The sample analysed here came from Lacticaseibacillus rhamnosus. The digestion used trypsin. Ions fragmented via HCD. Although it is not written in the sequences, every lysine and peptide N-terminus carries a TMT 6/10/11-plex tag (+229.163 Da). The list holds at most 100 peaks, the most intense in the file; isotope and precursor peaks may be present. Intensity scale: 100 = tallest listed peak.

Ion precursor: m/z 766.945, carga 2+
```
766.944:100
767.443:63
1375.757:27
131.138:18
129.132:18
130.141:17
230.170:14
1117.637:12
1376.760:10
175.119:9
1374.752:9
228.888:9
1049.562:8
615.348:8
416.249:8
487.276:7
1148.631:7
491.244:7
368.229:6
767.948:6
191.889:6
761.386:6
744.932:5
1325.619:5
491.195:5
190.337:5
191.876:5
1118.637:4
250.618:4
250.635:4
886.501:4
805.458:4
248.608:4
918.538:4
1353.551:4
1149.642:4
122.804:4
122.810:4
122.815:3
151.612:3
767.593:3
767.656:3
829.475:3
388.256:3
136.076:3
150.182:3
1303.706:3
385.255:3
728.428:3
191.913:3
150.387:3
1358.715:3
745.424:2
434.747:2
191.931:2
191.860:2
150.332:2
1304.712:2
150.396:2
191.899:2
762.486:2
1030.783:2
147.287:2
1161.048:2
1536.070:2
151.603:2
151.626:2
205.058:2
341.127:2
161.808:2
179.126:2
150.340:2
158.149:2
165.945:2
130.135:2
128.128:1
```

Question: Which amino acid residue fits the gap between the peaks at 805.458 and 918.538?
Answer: Peak-to-peak difference 113.080; matches leucine or isoleucine (L/I), residue mass 113.084.

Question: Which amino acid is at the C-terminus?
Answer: Arginine (R).

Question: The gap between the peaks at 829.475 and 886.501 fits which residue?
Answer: gap=57.026; residue=glycine (G); residue mass=57.021

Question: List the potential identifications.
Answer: WAQLTGYVPLR
Probability: 99%

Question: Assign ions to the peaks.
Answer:
m/z 175.119: y1
m/z 385.255: y3
m/z 805.458: y7
m/z 918.538: y8
m/z 1117.637: y10
m/z 416.249: b1
m/z 615.348: b3
m/z 728.428: b4
m/z 829.475: b5
m/z 886.501: b6
m/z 1049.562: b7
m/z 1148.631: b8
m/z 368.229: y3-NH3
m/z 388.256: a1
m/z 766.944: parent 2+
m/z 136.076: Imm-Y
m/z 230.170: intact tag
m/z 128.128: reporter ion
m/z 129.132: reporter ion
m/z 130.135: reporter ion
m/z 130.141: reporter ion
m/z 131.138: reporter ion
m/z 767.443: parent 2+ 13C
m/z 767.948: parent 2+ 13C2
m/z 1118.637: y10 13C
m/z 1149.642: b8 13C

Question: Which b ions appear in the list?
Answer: b1, b3, b4, b5, b6, b7 and b8.